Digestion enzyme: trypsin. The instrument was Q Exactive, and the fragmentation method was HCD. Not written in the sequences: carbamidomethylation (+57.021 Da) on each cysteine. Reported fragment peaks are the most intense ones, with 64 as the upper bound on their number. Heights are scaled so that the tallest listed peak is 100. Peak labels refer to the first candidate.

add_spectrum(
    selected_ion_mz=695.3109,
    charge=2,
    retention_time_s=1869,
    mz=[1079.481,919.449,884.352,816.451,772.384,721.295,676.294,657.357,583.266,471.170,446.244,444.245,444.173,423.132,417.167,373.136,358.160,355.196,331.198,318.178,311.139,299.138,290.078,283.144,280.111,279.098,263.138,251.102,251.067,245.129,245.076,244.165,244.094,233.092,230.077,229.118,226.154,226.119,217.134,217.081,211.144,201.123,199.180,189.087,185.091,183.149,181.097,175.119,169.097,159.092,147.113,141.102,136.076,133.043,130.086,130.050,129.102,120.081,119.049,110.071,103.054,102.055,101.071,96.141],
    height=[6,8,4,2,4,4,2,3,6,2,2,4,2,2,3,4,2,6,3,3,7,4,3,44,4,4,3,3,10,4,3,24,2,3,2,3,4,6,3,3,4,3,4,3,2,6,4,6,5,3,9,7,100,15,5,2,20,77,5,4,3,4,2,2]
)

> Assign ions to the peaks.
102.055 is imm E, 120.081 is imm F, 129.102 is y(1)-H2O, 130.086 is y(1)-NH3, 133.043 is imm C(cam), 136.076 is imm Y, 147.113 is y(1), 226.154 is y(2)-H2O, 230.077 is int(DN), 244.165 is y(2), 283.144 is a(2), 311.139 is b(2), 355.196 is y(3)-H2O, 423.132 is int(CFD), 444.245 is y(4), 471.170 is b(3), 657.357 is y(6), 772.384 is y(7), 919.449 is y(8), 1079.481 is y(9)

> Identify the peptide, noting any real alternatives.
FYCFDNVAEPK 0.99

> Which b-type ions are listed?
b2 and b3.

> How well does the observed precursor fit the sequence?
Calculated m/z 695.3108 implies an error of +0.1 ppm.

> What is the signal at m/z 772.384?
At m/z 772.384: y(7), corresponding to the last 7 residues (DNVAEPK), charge 1+.

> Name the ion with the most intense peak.
m/z 136.076 is labelled imm Y, which refers to the immonium ion of tyrosine.